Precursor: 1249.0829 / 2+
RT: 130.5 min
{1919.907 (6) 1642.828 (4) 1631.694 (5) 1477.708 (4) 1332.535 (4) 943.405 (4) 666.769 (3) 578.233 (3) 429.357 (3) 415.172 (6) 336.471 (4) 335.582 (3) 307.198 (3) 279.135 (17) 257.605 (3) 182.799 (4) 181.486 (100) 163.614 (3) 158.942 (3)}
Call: NYHYHEVMEEIADTMVQIFK, good
PTMs: none | Calculated mass: 2496.1454 Da | Share of listed intensity explained: 17% | Bonds covered: 5 of 19 | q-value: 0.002 | From protein: Aspartate--tRNA ligase, cytoplasmic (DARS1, P14868) | Protein's organism: Homo sapiens | Peptide ends: one end was not made by the enzyme | Order taken from the database: N1-H3, H5-V7, M8-E10, I11-D13, T14-K20
Assigned peaks: 415.172 b3; 578.233 b4; 666.769 b10^2+; 943.405 b7; 1332.535 b10; 1631.694 b13; 1919.907 y16

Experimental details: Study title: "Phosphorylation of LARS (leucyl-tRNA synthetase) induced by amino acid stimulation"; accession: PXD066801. Species sampled: Homo sapiens. Sample conditions: strain: HEK293T; material: cells; genotype: overexpression of FLAG-tagged LARS; extract: anti-FLAG affinity purification, in-gel digest of LARS band. The protease used was trypsin. MS used: Orbitrap Eclipse.